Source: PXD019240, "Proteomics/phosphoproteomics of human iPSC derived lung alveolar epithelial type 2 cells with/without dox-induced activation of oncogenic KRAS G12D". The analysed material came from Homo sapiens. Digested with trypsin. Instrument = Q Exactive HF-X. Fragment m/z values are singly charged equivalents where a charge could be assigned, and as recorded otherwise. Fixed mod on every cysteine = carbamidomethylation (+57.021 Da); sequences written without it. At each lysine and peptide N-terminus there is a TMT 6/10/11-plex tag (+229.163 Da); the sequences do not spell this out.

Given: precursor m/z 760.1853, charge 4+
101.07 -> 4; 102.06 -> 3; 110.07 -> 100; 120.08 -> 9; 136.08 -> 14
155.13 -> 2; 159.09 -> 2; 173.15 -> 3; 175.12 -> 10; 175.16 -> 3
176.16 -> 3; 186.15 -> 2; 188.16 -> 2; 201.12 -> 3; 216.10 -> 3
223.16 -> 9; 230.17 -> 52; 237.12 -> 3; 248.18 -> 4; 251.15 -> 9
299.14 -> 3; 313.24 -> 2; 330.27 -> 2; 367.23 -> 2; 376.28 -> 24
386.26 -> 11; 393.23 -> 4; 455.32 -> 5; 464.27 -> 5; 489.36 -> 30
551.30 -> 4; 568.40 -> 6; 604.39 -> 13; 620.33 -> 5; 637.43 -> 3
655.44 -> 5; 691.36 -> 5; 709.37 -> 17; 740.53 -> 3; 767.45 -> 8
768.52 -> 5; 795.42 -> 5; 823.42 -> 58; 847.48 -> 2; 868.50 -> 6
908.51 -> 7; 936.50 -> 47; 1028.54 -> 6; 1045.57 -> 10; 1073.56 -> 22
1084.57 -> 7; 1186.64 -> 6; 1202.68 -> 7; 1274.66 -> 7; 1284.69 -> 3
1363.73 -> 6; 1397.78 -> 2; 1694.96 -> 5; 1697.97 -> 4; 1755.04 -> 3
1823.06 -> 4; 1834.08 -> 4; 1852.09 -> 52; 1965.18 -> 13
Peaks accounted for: 376.28 [y1 +K], 489.36 [y2 +L], 604.39 [y3 +D], 767.45 [y4 +Y], 868.50 [y5 +T], 1084.57 [y7 +SE], 1284.69 [y9 +SI], 1397.78 [y10 +L], 1755.04 [y11 +K], 1852.09 [y12 +P], 1965.18 [y13 +L], 393.23 [b1 +Y], 464.27 [b2 +A], 551.30 [b3 +S], 709.37 [b5 +SA], 823.42 [b6 +N], 936.50 [b7 +L], 1073.56 [b8 +H], 1186.64 [b9 +L], 1834.08 [y12-18], 620.33 [b4-18], 691.36 [b5-18], 1823.06 [b13-18], 795.42 [a6], 908.51 [a7], 1045.57 [a8], 201.12 [int(LS)], 223.16 [int(LH-28)], 251.15 [int(LH)], 455.32 [int(PK)], 568.40 [int(LPK)], 655.44 [int(PKLS)], 768.52 [int(PKLSI)], 102.06 [imm(E)], 110.07 [imm(H)], 136.08 [imm(Y)], 230.17 [cleaved tag]
Peptide matches:
- YASSANLHLPKLSISETYDLK 0.99
Monoisotopic mass: 3036.7104 Da
Error: +0.5 ppm
Intensity explained: 84%
Backbone bonds with an ion: 17 of 20
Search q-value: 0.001
Source protein: Alpha-1-antiproteinase (SERPINA1, P34955)
Position in protein: 302-322
Protein's organism: Bos taurus
Observed mass: 3036.712 Da
Residues whose order the peaks leave open: S4-A5, S13-I14, S15-E16